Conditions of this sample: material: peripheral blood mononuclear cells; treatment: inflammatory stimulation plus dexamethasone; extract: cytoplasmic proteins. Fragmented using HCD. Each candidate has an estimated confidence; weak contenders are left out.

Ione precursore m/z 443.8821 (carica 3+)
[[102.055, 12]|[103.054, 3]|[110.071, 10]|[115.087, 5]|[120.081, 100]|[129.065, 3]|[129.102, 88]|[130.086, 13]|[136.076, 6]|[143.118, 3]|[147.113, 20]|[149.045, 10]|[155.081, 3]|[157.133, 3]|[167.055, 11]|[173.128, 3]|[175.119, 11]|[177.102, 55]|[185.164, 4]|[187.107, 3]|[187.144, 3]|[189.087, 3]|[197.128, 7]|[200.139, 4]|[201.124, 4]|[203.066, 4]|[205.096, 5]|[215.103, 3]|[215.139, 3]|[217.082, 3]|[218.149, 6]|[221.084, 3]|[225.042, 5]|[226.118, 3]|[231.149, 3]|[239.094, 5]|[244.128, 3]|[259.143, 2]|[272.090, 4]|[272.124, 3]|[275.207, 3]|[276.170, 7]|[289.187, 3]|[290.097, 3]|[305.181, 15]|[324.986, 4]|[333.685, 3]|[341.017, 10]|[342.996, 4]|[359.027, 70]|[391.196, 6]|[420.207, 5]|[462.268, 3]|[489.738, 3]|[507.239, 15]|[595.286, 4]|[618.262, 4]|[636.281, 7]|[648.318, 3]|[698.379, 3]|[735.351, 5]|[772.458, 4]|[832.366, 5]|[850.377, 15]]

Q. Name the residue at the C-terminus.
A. K, that is, lysine.

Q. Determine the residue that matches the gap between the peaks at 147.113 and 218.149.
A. The interval measures 71.036 and matches alanine (A), residue mass 71.037.

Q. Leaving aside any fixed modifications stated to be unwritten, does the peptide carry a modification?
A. No, none to report.

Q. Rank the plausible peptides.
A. GFFKDVESDSAK
Probability: 99%

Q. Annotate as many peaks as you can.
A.
m/z 120.08: immonium F
m/z 129.10: y1-H2O
m/z 177.10: a2
m/z 147.11: y1
m/z 305.18: y3
m/z 850.38: y8
m/z 507.24: y5
m/z 130.09: y1-NH3
m/z 102.06: immonium E
m/z 636.28: y6
m/z 276.17: internal FK
m/z 218.15: y2
m/z 391.20: internal FKD
m/z 420.21: y4
m/z 832.37: y8-H2O
m/z 735.35: y7
m/z 205.10: b2
m/z 595.29: b5
m/z 200.14: y2-H2O
m/z 201.12: y2-NH3
m/z 272.09: internal SDS-H2O
m/z 203.07: internal SD
m/z 217.08: internal ES
m/z 489.74: y9 2+
m/z 187.11: internal DV-CO
m/z 215.10: internal DV
m/z 189.09: internal ES-CO
m/z 290.10: internal SDS
m/z 244.13: internal KD

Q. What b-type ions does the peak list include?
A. b2 and b5.

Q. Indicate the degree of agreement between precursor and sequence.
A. Compared with the calculated m/z (443.8822), the error amounts to -0.3 ppm.

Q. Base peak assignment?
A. The ion at m/z 120.081 is immonium F, corresponding to the immonium ion of phenylalanine.

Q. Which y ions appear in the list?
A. y1, y2, y3, y4, y5, y6, y7, y8 and y9.